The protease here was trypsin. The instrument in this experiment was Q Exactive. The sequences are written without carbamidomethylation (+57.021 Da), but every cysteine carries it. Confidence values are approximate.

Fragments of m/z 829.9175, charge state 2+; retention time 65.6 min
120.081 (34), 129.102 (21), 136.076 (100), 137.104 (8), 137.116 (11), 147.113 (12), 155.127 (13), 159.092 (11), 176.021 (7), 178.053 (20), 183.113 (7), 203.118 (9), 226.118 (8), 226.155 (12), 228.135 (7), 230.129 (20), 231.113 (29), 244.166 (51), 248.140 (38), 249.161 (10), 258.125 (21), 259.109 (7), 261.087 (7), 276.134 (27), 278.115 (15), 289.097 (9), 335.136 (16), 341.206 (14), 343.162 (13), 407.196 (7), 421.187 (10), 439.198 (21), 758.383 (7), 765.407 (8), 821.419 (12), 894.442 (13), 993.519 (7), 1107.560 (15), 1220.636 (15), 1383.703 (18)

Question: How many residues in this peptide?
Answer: Length: 12 residues.

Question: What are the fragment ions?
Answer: Imm-Y 136.076 | a2 248.140 | Imm-F 120.081 | b2 276.134 | b2-H2O 258.125 | b3 439.198 | y10 1383.703 | y9 1220.636 | y8 1107.560 | y2 341.206 | y1 155.127 | b7 894.442 | int. NVE 343.162 | precursor-NH3 2+ 821.419 | Imm-W 159.092 | y1-H2O 137.116 | b3-H2O 421.187 | b6 765.407 | y7 993.519 | b2-NH3 259.109 | int. IN 228.135

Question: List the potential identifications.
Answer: QFYINVER[Label:13C(6)15N(4)]EEWK[Label:13C(6)15N(2)], 99%

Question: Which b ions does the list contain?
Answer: b2, b3, b6 and b7.